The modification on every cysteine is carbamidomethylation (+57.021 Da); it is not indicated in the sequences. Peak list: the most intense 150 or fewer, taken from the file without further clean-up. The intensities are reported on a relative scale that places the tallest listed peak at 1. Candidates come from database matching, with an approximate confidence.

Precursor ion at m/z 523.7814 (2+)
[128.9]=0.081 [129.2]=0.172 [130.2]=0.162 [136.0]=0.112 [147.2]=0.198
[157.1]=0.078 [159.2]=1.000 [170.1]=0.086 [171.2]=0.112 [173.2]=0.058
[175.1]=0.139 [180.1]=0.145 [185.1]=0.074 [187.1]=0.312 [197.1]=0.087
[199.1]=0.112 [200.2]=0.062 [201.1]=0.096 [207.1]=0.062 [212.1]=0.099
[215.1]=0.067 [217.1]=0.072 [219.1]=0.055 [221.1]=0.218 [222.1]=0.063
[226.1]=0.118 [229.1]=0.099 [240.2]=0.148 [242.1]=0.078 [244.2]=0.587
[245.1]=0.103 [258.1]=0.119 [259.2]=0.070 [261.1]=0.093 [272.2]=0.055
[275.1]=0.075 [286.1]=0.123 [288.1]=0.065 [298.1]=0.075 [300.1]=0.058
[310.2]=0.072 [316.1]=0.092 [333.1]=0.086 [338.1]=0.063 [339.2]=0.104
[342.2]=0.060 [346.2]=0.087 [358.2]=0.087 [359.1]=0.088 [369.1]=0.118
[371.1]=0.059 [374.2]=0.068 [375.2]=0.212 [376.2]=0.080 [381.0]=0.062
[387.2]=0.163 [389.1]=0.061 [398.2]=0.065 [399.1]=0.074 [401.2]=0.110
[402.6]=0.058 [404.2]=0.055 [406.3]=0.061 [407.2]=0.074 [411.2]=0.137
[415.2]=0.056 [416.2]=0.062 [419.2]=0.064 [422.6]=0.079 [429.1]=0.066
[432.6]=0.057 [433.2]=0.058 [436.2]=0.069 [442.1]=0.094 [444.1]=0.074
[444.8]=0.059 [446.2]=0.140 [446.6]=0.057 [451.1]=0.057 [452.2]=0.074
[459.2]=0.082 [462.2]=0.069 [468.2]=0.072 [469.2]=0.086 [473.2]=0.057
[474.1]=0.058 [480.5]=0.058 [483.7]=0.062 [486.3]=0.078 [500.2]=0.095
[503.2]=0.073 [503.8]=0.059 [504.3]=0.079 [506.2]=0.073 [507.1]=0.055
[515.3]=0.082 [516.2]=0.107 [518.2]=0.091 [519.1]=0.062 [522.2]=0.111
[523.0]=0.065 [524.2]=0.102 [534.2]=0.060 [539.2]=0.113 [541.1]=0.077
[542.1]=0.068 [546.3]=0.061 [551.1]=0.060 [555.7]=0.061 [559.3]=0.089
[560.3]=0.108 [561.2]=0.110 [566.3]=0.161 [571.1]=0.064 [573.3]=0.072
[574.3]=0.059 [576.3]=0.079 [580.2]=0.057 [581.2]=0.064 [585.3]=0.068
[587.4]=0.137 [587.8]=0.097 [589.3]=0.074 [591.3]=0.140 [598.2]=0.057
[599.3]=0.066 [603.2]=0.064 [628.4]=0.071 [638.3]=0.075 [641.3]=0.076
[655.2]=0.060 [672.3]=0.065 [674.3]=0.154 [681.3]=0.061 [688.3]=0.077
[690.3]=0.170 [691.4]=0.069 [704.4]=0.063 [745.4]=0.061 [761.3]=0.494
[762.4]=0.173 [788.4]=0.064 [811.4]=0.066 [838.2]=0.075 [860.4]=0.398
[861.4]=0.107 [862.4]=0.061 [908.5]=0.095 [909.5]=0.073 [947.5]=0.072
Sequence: SVVAESVMPK
Est. probability: 99%
PTMs: none; Theoretical neutral mass: 1045.5478 Da; Matched intensity: 30%; Organism: Trichodesmium erythraeum; Neutral mass: 1045.548 Da; Order taken from the database: S1-V2
Fragment ions:
147.2  y1
244.2  y2
375.2  y3
561.2  y5
690.3  y6
761.3  y7
860.4  y8
187.1  b2
286.1  b3
486.3  b5
573.3  b6
226.1  y2-H2O
358.2  y3-NH3
339.2  b4-H2O
468.2  b5-H2O
159.2  a2
258.1  a3
691.4  y6 13C
762.4  y7 13C
861.4  y8 13C

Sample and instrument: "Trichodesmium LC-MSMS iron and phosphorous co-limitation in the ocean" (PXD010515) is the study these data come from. Sample: Trichodesmium erythraeum IMS101. Conditions of this sample: strain: IMS101. The protease used was trypsin. Instrument of acquisition: Orbitrap Fusion. Fragment m/z values are accurate only to about 0.5.